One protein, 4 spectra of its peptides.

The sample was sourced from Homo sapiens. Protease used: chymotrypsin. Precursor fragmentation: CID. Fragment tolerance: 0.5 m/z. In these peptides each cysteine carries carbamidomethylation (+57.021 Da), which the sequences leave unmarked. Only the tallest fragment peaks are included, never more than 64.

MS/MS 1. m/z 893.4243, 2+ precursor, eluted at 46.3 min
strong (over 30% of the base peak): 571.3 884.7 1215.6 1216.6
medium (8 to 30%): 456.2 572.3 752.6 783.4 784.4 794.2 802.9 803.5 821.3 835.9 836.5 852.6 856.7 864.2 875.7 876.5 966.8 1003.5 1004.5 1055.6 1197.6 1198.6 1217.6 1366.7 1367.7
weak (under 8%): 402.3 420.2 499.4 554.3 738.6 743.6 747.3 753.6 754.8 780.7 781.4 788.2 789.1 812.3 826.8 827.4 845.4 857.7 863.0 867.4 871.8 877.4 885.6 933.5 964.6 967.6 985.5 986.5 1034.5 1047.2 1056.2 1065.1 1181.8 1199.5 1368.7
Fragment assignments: y3 +HTY = 420.2 | y7 = 845.4 | y9 +TG = 1003.5 | y11 +PD = 1215.6 | y15^2 = 835.9 | b4 = 456.2 | b5 +D = 571.3 | b7 +PD = 783.4 | b13 = 1366.7 | b14^2 +H = 752.6 | b15^2 +T = 802.9 | y3-18 = 402.3 | y7-18 = 827.4 | y9-18 = 985.5 | y11-18 = 1197.6 | y11-17 = 1198.6 | b5-17 = 554.3 | b8-17 = 867.4 | precursor-18^2 = 884.7 | b5 M+1 = 572.3 | b7 M+1 = 784.4 | y9 M+1 = 1004.5 | y11-17 M+1 = 1199.5 | y11 M+1 = 1216.6 | b13 M+1 = 1367.7
Best match: DRALDPDTGPNTLHTY (prob. 0.99)

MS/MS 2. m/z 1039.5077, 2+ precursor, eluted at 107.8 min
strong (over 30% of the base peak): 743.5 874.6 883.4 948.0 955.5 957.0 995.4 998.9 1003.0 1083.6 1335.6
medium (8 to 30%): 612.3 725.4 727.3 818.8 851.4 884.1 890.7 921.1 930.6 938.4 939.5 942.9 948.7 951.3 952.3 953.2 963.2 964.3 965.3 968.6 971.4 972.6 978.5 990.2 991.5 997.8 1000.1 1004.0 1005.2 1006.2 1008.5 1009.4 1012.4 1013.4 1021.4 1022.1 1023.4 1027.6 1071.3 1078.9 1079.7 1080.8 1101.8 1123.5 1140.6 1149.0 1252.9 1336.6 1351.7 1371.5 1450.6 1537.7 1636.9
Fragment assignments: y6 = 727.3 | y8 +PN = 938.4 | y9 +G = 995.4 | y10 +Q = 1123.5 | y12 +PD = 1335.6 | y13 +D = 1450.6 | b7 = 743.5 | b9 +PD = 955.5 | b10 +Q = 1083.6 | b11 +G = 1140.6 | b13 +PN = 1351.7 | b15 +GE = 1537.7 | b16 +V = 1636.9 | b17^2 +E = 883.4 | b18^2 +F = 957.0 | y9-17 = 978.5 | b7-18 = 725.4 | y8 M+1 = 939.5 | y12 M+1 = 1336.6
Best match: IKLTATDPDQGPNGEVEFF (prob. 0.99)

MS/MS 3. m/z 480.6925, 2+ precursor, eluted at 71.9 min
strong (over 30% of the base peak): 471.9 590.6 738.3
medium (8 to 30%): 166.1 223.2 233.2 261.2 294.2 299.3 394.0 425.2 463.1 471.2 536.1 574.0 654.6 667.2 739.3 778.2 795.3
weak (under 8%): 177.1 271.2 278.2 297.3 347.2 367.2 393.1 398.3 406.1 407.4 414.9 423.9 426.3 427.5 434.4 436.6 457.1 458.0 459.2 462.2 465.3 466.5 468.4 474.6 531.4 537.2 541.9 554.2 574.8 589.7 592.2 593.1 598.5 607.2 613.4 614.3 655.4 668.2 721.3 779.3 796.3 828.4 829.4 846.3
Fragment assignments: y1 +F = 166.1 | y2 +G = 223.2 | y3 +A = 294.2 | y4 +M = 425.2 | y5 +E = 554.2 | y7 +YE = 846.3 | b2 +NY = 278.2 | b4 +EE = 536.1 | b5 +M = 667.2 | b6 +A = 738.3 | b7 +G = 795.3 | y7-18 = 828.4 | b2-17 = 261.2 | b6-17 = 721.3 | b7-17 = 778.2 | precursor-18^2 = 471.9 | y4 M+1 = 426.3 | b4 M+1 = 537.2 | b5 M+1 = 668.2 | b6 M+1 = 739.3 | b7-17 M+1 = 779.3 | b7 M+1 = 796.3
Best match: NYEEMAGF (prob. 0.99)

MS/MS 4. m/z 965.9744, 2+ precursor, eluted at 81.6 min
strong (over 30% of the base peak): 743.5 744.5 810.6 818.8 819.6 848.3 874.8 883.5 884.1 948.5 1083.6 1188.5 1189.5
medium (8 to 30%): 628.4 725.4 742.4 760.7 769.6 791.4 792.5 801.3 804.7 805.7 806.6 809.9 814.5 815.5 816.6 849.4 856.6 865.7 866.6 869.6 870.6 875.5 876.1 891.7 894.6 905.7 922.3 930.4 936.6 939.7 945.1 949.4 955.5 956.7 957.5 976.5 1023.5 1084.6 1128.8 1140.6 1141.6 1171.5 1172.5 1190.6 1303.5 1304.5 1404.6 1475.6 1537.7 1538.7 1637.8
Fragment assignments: y7 = 791.4 | y8 +G = 848.3 | y9 +Q = 976.5 | y11 +PD = 1188.5 | y12 +D = 1303.5 | y13 +T = 1404.6 | y14 +A = 1475.6 | b6 = 628.4 | b7 +D = 743.5 | b9 +PD = 955.5 | b10 +Q = 1083.6 | b11 +G = 1140.6 | b15 = 1537.7 | b15^2 = 769.6 | b16^2 +V = 818.8 | b17^2 +E = 883.5 | y11-17 = 1171.5 | b7-18 = 725.4 | b7 M+1 = 744.5 | y7 M+1 = 792.5 | y8 M+1 = 849.4 | b9 M+1 = 956.7 | b10 M+1 = 1084.6 | b11 M+1 = 1141.6 | y11-17 M+1 = 1172.5 | y11 M+1 = 1189.5 | y12 M+1 = 1304.5 | b15 M+1 = 1538.7
Best match: IKLTATDPDQGPNGEVEF (prob. 0.99)

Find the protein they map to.
Protocadherin-12 (PCDH12, Q9NPG4).

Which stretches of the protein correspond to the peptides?
DRALDPDTGPNTLHTY (157-172), IKLTATDPDQGPNGEVEF (264-281), IKLTATDPDQGPNGEVEFF (264-282), NYEEMAGF (524-531).

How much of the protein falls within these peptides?
43 of the 1184 residues, or 4%.